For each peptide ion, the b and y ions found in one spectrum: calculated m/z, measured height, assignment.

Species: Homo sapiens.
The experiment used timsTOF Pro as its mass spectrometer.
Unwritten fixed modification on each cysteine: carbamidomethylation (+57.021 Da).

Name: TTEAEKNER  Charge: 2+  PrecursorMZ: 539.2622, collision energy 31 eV
203.103 <7539> b2
332.145 <8276> b3
403.182 <4099> b4
418.204 <5820> y3
546.299 <4343> y4
660.320 <5576> b6
675.342 <5576> y5
746.379 <4753> y6
875.422 <10000> y7
976.469 <1968> y8

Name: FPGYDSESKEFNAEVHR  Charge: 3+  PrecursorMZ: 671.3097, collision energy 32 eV
245.128 <839> b2
302.150 <3174> b3
312.178 <2515> y2
411.246 <2156> y3
465.213 <1317> b4
501.244 <2754> y8++
540.289 <10000> y4
565.291 <4011> y9++
570.746 <1857> b10++
580.240 <718> b5
608.807 <4011> y10++
611.326 <2754> y5
644.280 <3772> b11++
667.272 <839> b6
673.328 <3594> y11++
716.844 <3772> y12++
725.369 <7007> y6
774.358 <2754> y13++
796.315 <2815> b7
850.876 <1797> b15++
855.890 <2395> y14++
872.437 <2993> y7
884.400 <3772> y15++
932.927 <2096> y16++
1001.480 <2874> y8
1216.607 <2156> y10

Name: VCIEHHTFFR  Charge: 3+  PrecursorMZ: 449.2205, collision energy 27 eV
260.106 <1656> b2
322.187 <2822> y2
354.185 <5952> y5++
422.714 <7793> y6++
469.256 <5278> y3
502.233 <5400> b4
543.778 <4541> y8++
570.303 <10000> y4
586.271 <3252> b9++
623.793 <4111> y9++
639.292 <2208> b5
707.362 <9019> y5
844.421 <4417> y6
973.464 <5459> y7

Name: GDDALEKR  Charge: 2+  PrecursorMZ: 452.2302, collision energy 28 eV
288.083 <2500> b3
303.214 <6919> y2
359.120 <3584> b4
432.257 <10000> y3
545.341 <4250> y4
616.378 <4084> y5
729.341 <4250> b7
731.405 <917> y6

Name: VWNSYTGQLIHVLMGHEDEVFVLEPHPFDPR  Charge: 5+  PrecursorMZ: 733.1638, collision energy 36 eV
272.172 <10000> y2
286.155 <2583> b2
316.164 <973> y5++
387.199 <772> y3
400.198 <2416> b3
433.219 <1980> y7++
487.230 <2383> b4
631.320 <3020> y5
699.862 <1276> b12++
751.341 <973> b6
768.379 <872> y6
808.362 <739> b7
865.432 <872> y7
913.441 <1611> y15++
994.474 <369> y8
1010.482 <2920> y17++
1049.505 <739> b9
1107.558 <1711> y9
1132.544 <1946> y19++

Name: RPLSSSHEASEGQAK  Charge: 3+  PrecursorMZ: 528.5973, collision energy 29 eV
346.208 <4417> y3
383.204 <5000> b7++
403.230 <4417> y4
447.725 <7915> b8++
454.277 <2000> b4
478.725 <4917> y9++
483.244 <10000> b9++
526.760 <4917> b10++
532.273 <917> y5
609.273 <4917> y12++
619.305 <2583> y6
619.792 <7085> b12++
628.341 <7168> b6
683.821 <1833> b13++
690.342 <5332> y7
765.400 <833> b7
819.384 <5752> y8
894.443 <1000> b8
965.480 <2250> b9

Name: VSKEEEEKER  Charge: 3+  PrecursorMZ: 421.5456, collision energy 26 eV
281.153 <8823> y4++
410.196 <4470> y6++
432.257 <8940> y3
474.717 <9058> y7++
538.765 <6001> y8++
561.299 <2705> y4
582.281 <8589> y9++
690.342 <10000> y5
702.330 <1412> b6
819.384 <7881> y6
948.427 <8354> y7

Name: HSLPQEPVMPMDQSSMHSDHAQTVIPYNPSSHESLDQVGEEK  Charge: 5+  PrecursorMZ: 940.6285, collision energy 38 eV
395.198 <10000> b7++
563.294 <2529> b5
689.346 <2644> y6
692.336 <2644> b6
771.358 <5288> y14++
888.457 <3794> b8
958.437 <3794> y17++
1019.498 <2299> b9
1392.631 <2644> b25++

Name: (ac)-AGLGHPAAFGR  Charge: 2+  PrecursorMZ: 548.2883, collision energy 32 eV
232.140 <107> y2
284.160 <735> b3
341.182 <910> b4
379.209 <900> y3
450.246 <1171> y4
478.241 <997> b5
521.283 <765> y5
575.294 <387> b6
618.336 <10000> y6
646.331 <261> b7
717.368 <397> b8
755.395 <717> y7
812.416 <1926> y8
864.436 <194> b9
921.458 <126> b10
925.500 <232> y9
982.522 <455> y10

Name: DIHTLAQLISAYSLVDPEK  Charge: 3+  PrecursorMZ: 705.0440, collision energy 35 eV
326.177 <4207> b6++
366.177 <4512> b3
373.208 <6157> y3
390.206 <1403> b7++
394.213 <671> y7++
446.748 <2927> b8++
467.225 <3293> b4
475.745 <2805> y8++
488.235 <6646> y4
503.290 <5669> b9++
546.806 <5791> b10++
580.309 <3354> b5
582.325 <2622> b11++
587.304 <5791> y5
651.346 <10000> b6
700.388 <2988> y6
779.405 <5000> b7
787.420 <4146> y7
892.489 <5732> b8
950.483 <4939> y8
1005.573 <1219> b9
1021.520 <4207> y9
1108.552 <2561> y10
1221.636 <2927> y11

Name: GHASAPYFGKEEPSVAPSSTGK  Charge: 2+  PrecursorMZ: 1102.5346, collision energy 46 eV
204.134 <4937> y2
353.157 <2913> b4
392.214 <6709> y4
424.194 <8608> b5
576.299 <10000> y6
647.336 <5947> y7
684.310 <9116> b7
831.378 <1393> b8
930.489 <7593> y10
1059.532 <1519> y11
1145.537 <5063> b11
1188.574 <7593> y12
1274.580 <4431> b12
1557.733 <1266> b15

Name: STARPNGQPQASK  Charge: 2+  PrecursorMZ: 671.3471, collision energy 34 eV
234.145 <9321> y2
305.182 <7119> y3
416.225 <4238> b4
513.278 <8813> b5
530.293 <6777> y5
627.321 <6777> b6
684.342 <3389> b7
715.373 <6270> y7
812.401 <8477> b8
909.454 <4067> b9
926.469 <4746> y9
1037.512 <4746> b10
1195.581 <10000> b12

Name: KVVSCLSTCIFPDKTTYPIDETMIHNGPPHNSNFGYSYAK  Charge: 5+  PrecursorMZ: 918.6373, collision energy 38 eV
344.197 <1884> b6++
468.245 <3479> y4
574.302 <4492> b5
687.386 <1594> b6
688.330 <10000> y6
769.855 <8115> y14++
774.418 <5508> b7
826.876 <4639> y15++
895.406 <4058> y16++
919.463 <7534> b16++
949.441 <3333> y8
1035.496 <5796> b9
1106.063 <2319> b19++
1190.027 <5220> y21++
1295.095 <6958> y23++
1376.627 <3623> y24++

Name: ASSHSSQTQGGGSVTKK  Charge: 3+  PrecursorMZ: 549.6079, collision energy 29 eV
310.192 <1936> y6++
338.703 <4758> y7++
383.167 <4919> b4
393.672 <7417> b8++
431.243 <10000> y9++
457.702 <4114> b9++
470.199 <806> b5
475.324 <1613> y4
486.212 <3628> b10++
514.723 <1693> b11++
557.231 <1854> b6
562.356 <4194> y5
619.377 <1936> y6
636.284 <2581> b14++
676.399 <3547> y7
685.290 <3064> b7
733.420 <8145> y8
786.338 <887> b8
861.479 <4194> y9
1090.585 <1774> y11